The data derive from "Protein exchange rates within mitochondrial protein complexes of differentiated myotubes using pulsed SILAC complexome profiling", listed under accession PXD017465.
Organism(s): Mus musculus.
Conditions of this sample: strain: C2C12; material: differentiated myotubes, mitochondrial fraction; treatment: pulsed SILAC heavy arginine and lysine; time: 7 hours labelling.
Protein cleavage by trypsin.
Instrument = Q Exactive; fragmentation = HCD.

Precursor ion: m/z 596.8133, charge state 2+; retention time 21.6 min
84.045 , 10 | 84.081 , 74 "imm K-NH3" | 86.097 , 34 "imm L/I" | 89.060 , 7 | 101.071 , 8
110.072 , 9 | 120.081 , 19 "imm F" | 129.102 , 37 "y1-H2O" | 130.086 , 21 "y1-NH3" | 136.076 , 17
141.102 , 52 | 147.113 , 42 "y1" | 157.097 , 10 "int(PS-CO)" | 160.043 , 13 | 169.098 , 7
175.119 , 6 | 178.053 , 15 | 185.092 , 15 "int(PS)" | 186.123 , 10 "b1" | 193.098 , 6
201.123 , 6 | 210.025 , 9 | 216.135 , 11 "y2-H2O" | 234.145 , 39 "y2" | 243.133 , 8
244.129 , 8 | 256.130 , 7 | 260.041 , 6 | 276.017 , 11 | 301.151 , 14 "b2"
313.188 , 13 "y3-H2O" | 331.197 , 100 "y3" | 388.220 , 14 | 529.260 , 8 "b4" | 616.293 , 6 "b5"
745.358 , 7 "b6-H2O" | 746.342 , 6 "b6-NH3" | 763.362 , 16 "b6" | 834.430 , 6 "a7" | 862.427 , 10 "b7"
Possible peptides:
1) [+57.0215]-KDIDSFVPSK	40%
2) K[+57.0215]DIDSFVPSK	35%
3) KD[+57.0215]IDSFVPSK	10%
4) other	15%
Protein match: Dihydrolipoyllysine-residue acetyltransferase component of pyruvate dehydrogenase complex, mitochondrial (Dlat, Q8BMF4); Position in protein: 382-391